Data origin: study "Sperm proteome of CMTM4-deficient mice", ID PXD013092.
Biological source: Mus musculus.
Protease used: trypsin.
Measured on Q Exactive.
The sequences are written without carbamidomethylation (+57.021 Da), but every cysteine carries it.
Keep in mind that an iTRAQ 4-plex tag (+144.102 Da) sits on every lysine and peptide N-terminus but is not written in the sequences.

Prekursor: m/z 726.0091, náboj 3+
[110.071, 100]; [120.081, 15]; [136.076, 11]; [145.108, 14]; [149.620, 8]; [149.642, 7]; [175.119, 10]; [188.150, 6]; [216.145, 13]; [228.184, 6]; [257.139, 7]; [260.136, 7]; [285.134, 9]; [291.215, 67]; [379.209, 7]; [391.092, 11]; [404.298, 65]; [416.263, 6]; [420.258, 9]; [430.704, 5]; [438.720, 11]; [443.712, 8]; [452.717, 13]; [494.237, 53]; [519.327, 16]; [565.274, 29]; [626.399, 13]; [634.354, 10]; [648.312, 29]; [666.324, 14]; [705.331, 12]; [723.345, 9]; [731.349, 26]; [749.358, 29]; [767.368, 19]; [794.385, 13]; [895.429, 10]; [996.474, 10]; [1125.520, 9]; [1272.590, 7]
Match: AYDATTHFETTCDDIK
Conf.: 99%
Also possible: nothing close
Modifications: only the fixed ones; Chemical formula: C88[13C]6H142N22[15N]2O33S; Precursor error: +1.0 ppm; Bonds covered: 15 of 15; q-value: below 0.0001; From protein: Rab GDP dissociation inhibitor beta (Gdi2, Q61598); Location: 403-418; Species: Mus musculus; Measured neutral mass: 2175.005 Da
Peak annotations: [(110.071, "immonium H"), (291.215, "y1"), (404.298, "y2"), (494.237, "b3"), (565.274, "b4"), (749.358, "b6-H2O"), (648.312, "b5-H2O"), (767.368, "b6"), (519.327, "y3"), (120.081, "immonium F"), (666.324, "b5"), (145.108, "intact tag"), (794.385, "y5"), (452.717, "b7++"), (216.145, "b1"), (705.331, "y10++"), (136.076, "immonium Y"), (391.092, "int(CDD)"), (996.474, "y7"), (895.429, "y6"), (634.354, "y4"), (285.134, "int(HF)"), (1125.520, "y8"), (443.712, "b7-H2O++"), (379.209, "b2"), (1272.590, "y9"), (257.139, "int(HF-CO)"), (188.150, "a1")]